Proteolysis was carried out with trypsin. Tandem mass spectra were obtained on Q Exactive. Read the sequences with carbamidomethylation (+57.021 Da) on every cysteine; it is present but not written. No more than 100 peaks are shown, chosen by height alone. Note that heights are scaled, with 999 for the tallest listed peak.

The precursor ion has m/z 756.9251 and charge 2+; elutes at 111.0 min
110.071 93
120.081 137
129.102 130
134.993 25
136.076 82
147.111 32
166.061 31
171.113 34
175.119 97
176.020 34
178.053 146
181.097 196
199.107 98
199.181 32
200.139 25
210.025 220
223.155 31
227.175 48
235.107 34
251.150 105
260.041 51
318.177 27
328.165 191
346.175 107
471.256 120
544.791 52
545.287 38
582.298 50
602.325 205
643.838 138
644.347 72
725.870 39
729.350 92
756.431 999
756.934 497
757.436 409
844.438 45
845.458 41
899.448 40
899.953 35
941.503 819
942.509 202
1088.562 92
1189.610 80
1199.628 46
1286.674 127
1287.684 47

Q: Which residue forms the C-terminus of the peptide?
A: The residue is arginine (R).

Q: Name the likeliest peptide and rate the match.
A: LLPTFPLEPTAASR
Posterior probability: 99%

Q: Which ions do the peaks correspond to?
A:
ion	m/z
y9	941.503
y6	602.325
y9 13C	942.509
int. PT-H2O	181.097
int. PTF-H2O	328.165
y12++	643.838
imm F	120.081
y12	1286.674
y9++	471.256
int. PTF	346.175
int. PT	199.107
y1	175.119
y10	1088.562
y11	1189.610
y10++	544.791
b2	227.175
y12 13C	1287.684
int. PT-CO	171.113
a2	199.181